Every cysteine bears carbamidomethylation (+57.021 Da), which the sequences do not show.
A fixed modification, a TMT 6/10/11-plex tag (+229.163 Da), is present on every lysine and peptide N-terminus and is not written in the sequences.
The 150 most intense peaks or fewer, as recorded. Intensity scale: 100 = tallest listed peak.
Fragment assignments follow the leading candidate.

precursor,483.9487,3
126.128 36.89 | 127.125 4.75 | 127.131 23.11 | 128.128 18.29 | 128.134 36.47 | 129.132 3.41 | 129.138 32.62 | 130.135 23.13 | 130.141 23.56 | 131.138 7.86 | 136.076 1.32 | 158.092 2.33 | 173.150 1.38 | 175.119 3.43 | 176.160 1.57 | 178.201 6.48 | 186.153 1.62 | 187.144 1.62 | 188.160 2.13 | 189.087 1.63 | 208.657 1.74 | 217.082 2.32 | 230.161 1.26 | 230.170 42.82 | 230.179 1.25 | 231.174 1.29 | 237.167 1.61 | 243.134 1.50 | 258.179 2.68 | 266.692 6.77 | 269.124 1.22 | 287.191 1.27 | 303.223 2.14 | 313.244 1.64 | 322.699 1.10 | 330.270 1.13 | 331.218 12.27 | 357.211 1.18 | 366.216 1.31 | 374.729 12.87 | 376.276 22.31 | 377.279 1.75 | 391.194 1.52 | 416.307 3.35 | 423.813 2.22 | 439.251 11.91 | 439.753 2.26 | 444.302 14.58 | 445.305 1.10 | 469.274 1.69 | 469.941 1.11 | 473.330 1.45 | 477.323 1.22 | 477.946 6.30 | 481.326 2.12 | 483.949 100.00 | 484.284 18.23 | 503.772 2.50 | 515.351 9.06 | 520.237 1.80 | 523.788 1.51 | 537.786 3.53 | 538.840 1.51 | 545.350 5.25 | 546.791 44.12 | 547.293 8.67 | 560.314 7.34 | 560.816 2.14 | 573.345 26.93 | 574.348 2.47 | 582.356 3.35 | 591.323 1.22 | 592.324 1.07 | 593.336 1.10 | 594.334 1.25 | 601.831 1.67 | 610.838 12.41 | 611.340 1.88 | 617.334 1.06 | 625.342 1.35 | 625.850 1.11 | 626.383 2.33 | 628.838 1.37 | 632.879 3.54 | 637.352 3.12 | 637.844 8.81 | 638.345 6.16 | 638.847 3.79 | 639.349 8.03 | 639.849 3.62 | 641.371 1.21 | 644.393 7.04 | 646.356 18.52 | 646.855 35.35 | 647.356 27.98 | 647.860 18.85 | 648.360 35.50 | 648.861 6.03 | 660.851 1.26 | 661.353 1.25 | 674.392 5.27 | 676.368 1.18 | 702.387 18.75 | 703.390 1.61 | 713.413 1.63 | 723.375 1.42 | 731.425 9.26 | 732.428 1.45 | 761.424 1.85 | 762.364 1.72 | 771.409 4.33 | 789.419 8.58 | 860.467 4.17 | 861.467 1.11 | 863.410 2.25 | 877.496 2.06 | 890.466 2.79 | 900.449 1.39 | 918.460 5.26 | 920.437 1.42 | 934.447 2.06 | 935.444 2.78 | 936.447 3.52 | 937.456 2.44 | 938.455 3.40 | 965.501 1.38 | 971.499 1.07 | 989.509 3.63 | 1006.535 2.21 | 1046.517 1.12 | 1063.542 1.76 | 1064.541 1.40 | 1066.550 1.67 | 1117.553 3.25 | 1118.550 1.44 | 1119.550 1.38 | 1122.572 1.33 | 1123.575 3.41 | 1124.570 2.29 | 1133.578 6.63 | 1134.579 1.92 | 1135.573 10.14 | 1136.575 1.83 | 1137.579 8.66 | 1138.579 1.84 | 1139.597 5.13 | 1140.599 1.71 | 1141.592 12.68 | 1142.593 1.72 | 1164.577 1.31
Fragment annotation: y1 +K (376.276); y2 2+ +R (266.692); y4 2+ +SE (374.729); y5 +E (877.496); y5 2+ (439.251); y6 +E (1006.535); y6 2+ (503.772); y7 2+ +I (560.314); b1 +T (331.218); b2 +I (444.302); b3 +E (573.345); b4 +E (702.387); b5 +S (789.419); b6 +E (918.460); b7 2+ +R (537.786); y2-NH3 (515.351); y2-NH3 2+ (258.179); y3-NH3 (644.393); y3-NH3 2+ (322.699); y4-NH3 (731.425); y4-NH3 2+ (366.216); y5-NH3 (860.467); y6-NH3 (989.509); b5-H2O (771.409); b6-H2O (900.449); a1 (303.223); a2 (416.307); a3 (545.350); a4 (674.392); a5 (761.424); a6 (890.466); precursor-H2O 3+ (477.946); precursor 3+ (483.949); whole tag (230.170); reporter ion (126.128); reporter ion (127.125); reporter ion (127.131); reporter ion (128.128); reporter ion (128.134); reporter ion (129.132); reporter ion (129.138); reporter ion (130.135); reporter ion (130.141); reporter ion (131.138); whole tag 13C (231.174); y1 13C (377.279); y5 2+ 13C (439.753); b2 13C (445.305); precursor 3+ 13C (484.284); y7 2+ 13C (560.816); b3 13C (574.348); b4 13C (703.390); y4-NH3 13C (732.428); y5-NH3 13C (861.467)
Likeliest peptide: TIEESERK
Assignment confidence: 99%
Could also be: none found
Chemical formula: C56[13C]8H110N14[15N]2O21
Monoisotopic mass: 1448.8241 Da
Bond coverage: 7 of 7
Source protein: Phospholipid-transporting ATPase 11C (Atp11c, Q9QZW0)
Protein's organism: Mus musculus
Observed mass: 1448.824 Da
Residues whose order the peaks leave open: none

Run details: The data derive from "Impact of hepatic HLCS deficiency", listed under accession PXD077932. Material from Mus musculus was analysed. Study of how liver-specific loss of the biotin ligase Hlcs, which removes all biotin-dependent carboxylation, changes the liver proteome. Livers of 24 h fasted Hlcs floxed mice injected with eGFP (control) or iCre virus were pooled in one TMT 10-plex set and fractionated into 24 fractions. Proteins were subjected to digestion with trypsin. MS/MS on Orbitrap Fusion Lumos, fragmentation by HCD.